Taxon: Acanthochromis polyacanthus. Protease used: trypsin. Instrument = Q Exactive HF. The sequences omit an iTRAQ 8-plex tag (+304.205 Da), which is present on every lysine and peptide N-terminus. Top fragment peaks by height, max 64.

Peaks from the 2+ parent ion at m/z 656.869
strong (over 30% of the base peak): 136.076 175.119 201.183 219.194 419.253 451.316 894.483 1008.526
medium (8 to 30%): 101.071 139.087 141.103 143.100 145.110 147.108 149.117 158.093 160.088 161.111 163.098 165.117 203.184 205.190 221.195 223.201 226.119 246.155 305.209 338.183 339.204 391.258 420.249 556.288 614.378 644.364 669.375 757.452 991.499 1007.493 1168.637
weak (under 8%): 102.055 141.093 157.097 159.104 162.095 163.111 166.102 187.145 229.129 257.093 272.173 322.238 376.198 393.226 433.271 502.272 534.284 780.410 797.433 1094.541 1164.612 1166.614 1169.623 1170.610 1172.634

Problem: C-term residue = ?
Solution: R, arginine.

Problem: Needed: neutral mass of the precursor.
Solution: It is 1311.723 Da, since (m/z − 1.00728) × 2 gives that value.

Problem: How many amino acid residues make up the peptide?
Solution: 8 amino acid residues.

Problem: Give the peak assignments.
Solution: y1 = 175.119, y2 = 246.155, y3 = 393.226, y4 = 556.288, y5 = 669.375, y6 = 797.433, y7 = 894.483, b1 = 419.253, b3 = 644.364, b4 = 757.452, y1-NH3 = 158.093, y2-NH3 = 229.129, y3-NH3 = 376.198, y6-NH3 = 780.410, a1 = 391.258, PQL internal = 339.204, Q immonium = 101.071, Y immonium = 136.076

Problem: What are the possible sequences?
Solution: NPQLYFAR [0.99]

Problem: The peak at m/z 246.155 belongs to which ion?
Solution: Peak m/z 246.155 -> y2: the last 2 residues (AR), charge 1+.

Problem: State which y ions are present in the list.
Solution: y1, y2, y3, y4, y5, y6 and y7.

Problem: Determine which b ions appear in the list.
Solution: b1, b3 and b4.

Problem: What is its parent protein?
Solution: Annexin (A0A3Q1F597), residues 327 to 334; number of other genes with the same peptide: 3.